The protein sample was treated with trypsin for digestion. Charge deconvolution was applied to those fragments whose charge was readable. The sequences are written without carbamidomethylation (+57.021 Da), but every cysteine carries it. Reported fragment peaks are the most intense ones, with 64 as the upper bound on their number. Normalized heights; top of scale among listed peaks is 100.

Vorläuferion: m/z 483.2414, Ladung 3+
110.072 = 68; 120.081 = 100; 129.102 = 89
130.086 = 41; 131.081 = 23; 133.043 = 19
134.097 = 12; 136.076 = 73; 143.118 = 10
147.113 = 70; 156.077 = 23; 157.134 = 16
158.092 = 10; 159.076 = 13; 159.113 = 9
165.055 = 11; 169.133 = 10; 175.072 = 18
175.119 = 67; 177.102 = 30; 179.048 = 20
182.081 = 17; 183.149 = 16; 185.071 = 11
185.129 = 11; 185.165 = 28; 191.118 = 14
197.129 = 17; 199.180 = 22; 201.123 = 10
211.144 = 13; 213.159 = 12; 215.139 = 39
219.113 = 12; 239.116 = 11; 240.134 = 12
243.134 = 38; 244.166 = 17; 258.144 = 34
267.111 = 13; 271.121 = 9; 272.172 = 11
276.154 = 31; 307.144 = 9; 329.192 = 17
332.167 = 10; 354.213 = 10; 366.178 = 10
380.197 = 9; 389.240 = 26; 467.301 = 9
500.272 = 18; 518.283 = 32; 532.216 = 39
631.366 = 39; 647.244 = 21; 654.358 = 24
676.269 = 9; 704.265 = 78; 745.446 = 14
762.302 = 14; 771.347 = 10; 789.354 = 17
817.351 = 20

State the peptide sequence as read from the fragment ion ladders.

Since the precursor at m/z 483.2414 has charge 3+, its neutral mass is 1446.702 Da.

y series, C-terminal residue first, counted from water plus a proton (19.018):
y1 147.113: +128.095 = K
y2 276.154: +129.041 = E
y3 389.240: +113.086 = L/I
y4 518.283: +129.043 = E
y5 631.366: +113.083 = L/I
Intact peptide (MH+) less the final y ion: 816.34 = an open gap

We read the b series from the N-terminus, starting from a proton (1.007):
b(n) 532.216: +531.209 = an open gap
b(n) 647.244: +115.028 = a gap consistent with D
b(n) 704.265: +57.021 = G
b(n) 817.351: +113.086 = L/I

From these steps alone: [gap 531.209][gap 115.028]GLLELEK. L is written for L/I.

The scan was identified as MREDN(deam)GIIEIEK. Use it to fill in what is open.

531.209: MRED, 531.211 by calculation
115.028: N(deam), 115.027 by calculation
Its calculated mass is 1446.702 Da, and the precursor gives 1446.702.

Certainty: 99%
What each peak is: y1-H2O 129.10; b6 704.27; y1 147.11; y1-NH3 130.09; b4 532.22; y5 631.37; y2-H2O 258.14; y4 518.28; y2 276.15; y3 389.24; b5 647.24; b7 817.35; y4-H2O 500.27; a7 789.35; a6 676.27; b2-NH3 271.12